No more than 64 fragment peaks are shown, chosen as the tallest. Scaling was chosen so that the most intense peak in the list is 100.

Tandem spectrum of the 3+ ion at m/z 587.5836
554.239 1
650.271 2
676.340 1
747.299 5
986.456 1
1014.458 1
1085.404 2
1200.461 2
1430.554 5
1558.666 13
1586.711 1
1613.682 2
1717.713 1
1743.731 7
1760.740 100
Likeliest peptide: TTKMVDSNHPDYSHE
Conf.: confident, 99%
Formula: C73H109N21O28S
Monoisotopic mass: 1759.7472 Da
Precursor mass error: -10.3 ppm
Matched intensity: 22%
Bonds covered: 7 of 14
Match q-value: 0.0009
Protein: Protein unc-87 (unc-87, P37806)
Position in protein: 409-423
Precursor neutral mass: 1759.729 Da
Fragment ions:
ion	m/z
y(11)++	650.271
b(6)	676.340
y(6)	747.299
b(9)	1014.458
y(10)	1200.461
y(12)	1430.554
y(13)	1558.666
b(14)	1613.682

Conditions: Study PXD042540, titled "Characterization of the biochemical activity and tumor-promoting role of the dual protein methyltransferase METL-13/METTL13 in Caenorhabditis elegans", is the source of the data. The sample was prepared from Caenorhabditis elegans. The enzyme used for digestion was Glu-C.